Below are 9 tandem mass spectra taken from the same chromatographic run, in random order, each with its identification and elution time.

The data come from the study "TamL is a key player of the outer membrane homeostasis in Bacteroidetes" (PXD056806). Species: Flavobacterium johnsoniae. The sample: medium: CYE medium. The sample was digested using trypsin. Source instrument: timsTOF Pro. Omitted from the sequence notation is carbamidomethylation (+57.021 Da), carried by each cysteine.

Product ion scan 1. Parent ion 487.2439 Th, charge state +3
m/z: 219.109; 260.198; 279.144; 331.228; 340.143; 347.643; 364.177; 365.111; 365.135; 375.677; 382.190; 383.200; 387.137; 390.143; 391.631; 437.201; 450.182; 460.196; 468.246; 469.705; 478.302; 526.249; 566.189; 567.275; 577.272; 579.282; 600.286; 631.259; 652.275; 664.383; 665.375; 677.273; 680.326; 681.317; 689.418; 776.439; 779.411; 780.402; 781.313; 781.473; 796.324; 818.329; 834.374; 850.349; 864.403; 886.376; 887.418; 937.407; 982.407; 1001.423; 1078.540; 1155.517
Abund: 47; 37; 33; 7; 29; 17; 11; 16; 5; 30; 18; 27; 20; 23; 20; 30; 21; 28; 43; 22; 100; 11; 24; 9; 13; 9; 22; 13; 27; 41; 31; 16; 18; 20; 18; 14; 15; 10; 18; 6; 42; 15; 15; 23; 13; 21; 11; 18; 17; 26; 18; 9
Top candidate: MLHNANDWFAIK
Posterior probability: 0.99
Alternative assignments: nothing close
Peaks accounted for: 260.198 y2, 331.228 y3, 364.177 b3-18, 382.190 b3, 478.302 y4, 567.275 b5, 664.383 y5, 681.317 b6, 779.411 y6, 982.407 b8, 1078.540 y9
Eluted at 61.2 min

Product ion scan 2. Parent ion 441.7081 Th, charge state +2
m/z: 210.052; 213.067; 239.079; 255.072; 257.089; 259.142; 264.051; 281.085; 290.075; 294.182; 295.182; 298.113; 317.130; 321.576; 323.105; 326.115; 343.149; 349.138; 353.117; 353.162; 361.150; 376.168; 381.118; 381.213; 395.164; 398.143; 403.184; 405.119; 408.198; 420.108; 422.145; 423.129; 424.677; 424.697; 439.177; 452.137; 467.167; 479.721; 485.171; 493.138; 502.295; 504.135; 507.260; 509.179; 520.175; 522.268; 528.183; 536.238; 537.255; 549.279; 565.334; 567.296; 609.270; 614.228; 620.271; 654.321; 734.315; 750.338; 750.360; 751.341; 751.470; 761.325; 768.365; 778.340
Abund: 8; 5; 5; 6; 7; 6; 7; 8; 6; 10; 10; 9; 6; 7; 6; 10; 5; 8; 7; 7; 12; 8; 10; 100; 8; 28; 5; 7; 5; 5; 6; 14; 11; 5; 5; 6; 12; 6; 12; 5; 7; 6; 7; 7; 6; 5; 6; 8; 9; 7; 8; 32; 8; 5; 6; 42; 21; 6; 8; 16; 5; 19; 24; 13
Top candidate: NNSWSFK
Posterior probability: 0.99
Alternative assignments: nothing close
Peaks accounted for: 294.182 y2, 298.113 b3-18, 361.150 internal-SWS, 376.168 y6-17^2, 381.213 y3, 485.171 b4-17, 549.279 y4-18, 567.296 y4, 654.321 y5, 750.360 y6-18, 751.341 y6-17, 768.365 y6
Eluted at 31.1 min

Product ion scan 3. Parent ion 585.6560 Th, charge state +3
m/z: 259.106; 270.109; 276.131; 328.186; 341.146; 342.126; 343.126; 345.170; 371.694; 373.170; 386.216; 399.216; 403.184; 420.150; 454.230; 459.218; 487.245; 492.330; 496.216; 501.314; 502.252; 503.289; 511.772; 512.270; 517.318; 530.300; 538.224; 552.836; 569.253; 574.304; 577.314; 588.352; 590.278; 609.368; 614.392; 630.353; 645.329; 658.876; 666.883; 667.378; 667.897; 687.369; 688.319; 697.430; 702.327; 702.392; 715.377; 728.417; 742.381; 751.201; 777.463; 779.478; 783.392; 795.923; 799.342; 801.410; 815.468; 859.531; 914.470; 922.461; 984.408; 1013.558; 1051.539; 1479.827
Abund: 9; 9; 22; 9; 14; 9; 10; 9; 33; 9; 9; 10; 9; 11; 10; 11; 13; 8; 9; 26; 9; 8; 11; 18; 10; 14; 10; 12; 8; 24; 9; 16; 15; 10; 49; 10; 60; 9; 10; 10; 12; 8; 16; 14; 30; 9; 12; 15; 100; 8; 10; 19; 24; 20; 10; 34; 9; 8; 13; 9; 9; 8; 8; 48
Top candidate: FQFDIVDLYITKPR
Posterior probability: 0.99
Alternative assignments: nothing close
Peaks accounted for: 259.106 b2-17, 276.131 b2, 328.186 internal-DIV, 501.314 y4, 503.289 y8^2, 538.224 b4, 609.368 y10^2, 614.392 y5, 666.883 y11^2, 742.381 b12^2, 777.463 y6, 795.923 y13-17^2, 1479.827 y12
Likely interfering peptide: SSDLLADVLVPDGANLR (3+), giving 403.184 b4, 530.300 y5, 645.329 y6, 702.327 b7
Eluted at 77.6 min

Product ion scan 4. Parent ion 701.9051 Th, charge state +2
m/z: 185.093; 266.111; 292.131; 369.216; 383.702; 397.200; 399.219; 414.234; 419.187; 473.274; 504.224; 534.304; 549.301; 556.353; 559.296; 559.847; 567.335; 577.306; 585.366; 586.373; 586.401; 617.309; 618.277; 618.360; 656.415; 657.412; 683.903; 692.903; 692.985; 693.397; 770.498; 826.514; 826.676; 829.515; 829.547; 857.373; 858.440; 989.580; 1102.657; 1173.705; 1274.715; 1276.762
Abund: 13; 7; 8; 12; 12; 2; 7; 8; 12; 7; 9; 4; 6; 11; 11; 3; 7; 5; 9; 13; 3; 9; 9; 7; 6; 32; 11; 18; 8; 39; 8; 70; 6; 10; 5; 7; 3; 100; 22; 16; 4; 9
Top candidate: QTAIYGLATVLPR
Posterior probability: 0.99
Alternative assignments: nothing close
Peaks accounted for: 414.234 b4, 549.301 a5, 559.296 b5-18, 577.306 b5, 585.366 y5, 656.415 y6, 692.903 prec-18^2, 693.397 prec-17^2, 826.514 y8, 989.580 y9, 1102.657 y10, 1173.705 y11
Eluted at 73.7 min

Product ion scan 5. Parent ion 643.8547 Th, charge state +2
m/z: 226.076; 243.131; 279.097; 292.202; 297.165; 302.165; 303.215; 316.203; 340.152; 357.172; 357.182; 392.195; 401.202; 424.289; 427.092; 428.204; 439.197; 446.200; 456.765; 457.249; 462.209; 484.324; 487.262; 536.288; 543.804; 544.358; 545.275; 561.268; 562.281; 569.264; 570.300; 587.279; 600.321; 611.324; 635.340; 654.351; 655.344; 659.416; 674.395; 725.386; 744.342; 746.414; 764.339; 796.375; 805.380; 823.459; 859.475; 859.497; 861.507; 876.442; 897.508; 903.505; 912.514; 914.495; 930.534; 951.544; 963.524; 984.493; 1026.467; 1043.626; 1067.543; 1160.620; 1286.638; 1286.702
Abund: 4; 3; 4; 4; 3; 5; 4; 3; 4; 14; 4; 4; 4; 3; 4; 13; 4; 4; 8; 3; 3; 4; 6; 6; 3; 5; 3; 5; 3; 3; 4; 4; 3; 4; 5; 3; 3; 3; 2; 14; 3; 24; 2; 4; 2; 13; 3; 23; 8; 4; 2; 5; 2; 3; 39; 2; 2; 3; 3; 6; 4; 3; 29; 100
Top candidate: NEIAISDQLRK
Posterior probability: 0.99
Alternative assignments: nothing close
Peaks accounted for: 303.215 y2, 340.152 b3-17, 357.172 b3, 456.765 y8-18^2, 544.358 y4, 562.281 b10-17^2, 635.340 prec-17^2, 746.414 y6, 859.497 y7, 912.514 y8-18, 930.534 y8, 984.493 b9, 1043.626 y9, 1286.702 prec
Eluted at 32.6 min

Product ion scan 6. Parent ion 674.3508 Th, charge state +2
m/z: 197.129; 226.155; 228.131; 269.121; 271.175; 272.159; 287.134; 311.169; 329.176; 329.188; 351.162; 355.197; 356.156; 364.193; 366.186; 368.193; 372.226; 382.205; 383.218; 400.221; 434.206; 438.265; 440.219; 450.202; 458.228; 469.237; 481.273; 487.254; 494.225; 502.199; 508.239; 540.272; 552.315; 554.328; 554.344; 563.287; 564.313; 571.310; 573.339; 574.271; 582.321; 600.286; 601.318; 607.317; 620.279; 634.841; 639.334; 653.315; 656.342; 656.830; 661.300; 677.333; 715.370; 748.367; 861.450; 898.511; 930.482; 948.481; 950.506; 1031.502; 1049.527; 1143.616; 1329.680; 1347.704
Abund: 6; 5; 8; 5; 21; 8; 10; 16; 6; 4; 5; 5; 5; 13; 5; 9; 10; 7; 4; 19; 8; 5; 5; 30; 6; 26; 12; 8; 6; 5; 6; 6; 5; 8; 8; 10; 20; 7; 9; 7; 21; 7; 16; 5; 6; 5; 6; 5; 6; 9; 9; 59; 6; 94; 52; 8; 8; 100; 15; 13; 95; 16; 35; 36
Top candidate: AGGLTSIANLDGMK
Posterior probability: 0.99
Alternative assignments: nothing close
Peaks accounted for: 272.159 internal-GLT, 372.226 a5, 382.205 b5-18, 400.221 b5, 450.202 y4, 469.237 b6-18, 487.254 b6, 563.287 y5, 582.321 b7-18, 601.318 y12-18^2, 677.333 y6, 748.367 y7, 861.450 y8, 898.511 b10, 930.482 y9-18, 948.481 y9, 1049.527 y10, 1347.704 prec
Eluted at 64.3 min

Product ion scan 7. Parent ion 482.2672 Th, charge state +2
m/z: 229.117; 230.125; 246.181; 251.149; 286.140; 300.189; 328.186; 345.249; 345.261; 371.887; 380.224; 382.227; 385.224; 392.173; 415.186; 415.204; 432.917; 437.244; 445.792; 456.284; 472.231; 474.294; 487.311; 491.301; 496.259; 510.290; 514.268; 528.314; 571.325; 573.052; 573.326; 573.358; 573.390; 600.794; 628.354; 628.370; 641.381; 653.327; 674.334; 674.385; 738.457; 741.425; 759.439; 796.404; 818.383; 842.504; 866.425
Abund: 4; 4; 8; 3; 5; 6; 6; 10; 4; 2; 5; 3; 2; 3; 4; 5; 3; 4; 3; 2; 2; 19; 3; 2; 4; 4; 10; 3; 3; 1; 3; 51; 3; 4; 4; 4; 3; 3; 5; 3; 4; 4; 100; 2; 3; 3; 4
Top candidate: GFWVEVVK
Posterior probability: 0.99
Alternative assignments: nothing close
Peaks accounted for: 229.117 internal-VE, 246.181 y2, 328.186 internal-VEV, 345.249 y3, 380.224 y6^2, 456.284 y4-18, 472.231 b4-18, 474.294 y4, 514.268 internal-WVEV, 573.358 y5, 741.425 y6-18, 759.439 y6
Eluted at 66.8 min

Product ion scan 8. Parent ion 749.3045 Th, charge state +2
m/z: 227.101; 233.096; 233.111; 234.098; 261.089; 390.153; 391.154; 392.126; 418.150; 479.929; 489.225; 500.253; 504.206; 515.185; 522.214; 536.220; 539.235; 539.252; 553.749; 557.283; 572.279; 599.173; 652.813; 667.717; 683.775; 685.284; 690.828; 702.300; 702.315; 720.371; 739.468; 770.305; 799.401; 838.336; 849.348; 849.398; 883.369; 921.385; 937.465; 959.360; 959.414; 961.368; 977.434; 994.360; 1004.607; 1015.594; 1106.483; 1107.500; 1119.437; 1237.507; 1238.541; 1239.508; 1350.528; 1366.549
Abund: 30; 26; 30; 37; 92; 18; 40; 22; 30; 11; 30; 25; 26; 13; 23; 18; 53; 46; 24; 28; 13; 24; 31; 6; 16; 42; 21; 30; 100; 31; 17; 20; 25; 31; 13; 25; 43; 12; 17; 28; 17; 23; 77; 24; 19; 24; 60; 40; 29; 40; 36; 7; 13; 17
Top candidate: MEMEQFYYDNK
Posterior probability: 0.99
Alternative assignments: nothing close
Peaks accounted for: 233.096 a2, 261.089 b2, 392.126 b3, 489.225 y7^2, 522.214 y4-17, 539.252 y4, 553.749 y8^2, 683.775 y10^2, 685.284 y5-17, 702.315 y5, 959.360 b7, 959.414 y7-18, 977.434 y7, 1106.483 y8, 1237.507 y9, 1366.549 y10
Eluted at 52.9 min

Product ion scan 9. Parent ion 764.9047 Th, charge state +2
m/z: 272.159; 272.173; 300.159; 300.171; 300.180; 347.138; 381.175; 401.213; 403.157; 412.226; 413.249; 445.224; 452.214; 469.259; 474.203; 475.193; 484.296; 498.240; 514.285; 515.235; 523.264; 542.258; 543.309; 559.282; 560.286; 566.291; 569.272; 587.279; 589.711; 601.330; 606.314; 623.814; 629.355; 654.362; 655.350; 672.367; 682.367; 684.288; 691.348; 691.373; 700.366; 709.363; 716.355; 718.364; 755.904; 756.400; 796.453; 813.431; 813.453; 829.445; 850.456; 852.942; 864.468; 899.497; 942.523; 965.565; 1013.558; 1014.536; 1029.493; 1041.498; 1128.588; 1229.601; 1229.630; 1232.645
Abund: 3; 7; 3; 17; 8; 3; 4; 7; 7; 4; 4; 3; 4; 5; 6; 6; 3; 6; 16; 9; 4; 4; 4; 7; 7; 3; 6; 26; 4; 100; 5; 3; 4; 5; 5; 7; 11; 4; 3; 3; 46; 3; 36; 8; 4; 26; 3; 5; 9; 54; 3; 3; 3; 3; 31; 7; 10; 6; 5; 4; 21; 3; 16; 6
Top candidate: LWTDAIIDPLDTR
Posterior probability: 0.99
Alternative assignments: nothing close
Peaks accounted for: 272.173 a2, 300.171 b2, 401.213 b3, 498.240 b4-18, 569.272 b5-18, 587.279 b5, 601.330 y5, 606.314 y11-18^2, 672.367 a6, 700.366 b6, 716.355 y6, 755.904 prec-18^2, 756.400 prec-17^2, 813.453 b7, 829.445 y7, 942.523 y8, 1013.558 y9, 1128.588 y10, 1229.630 y11
Eluted at 77.8 min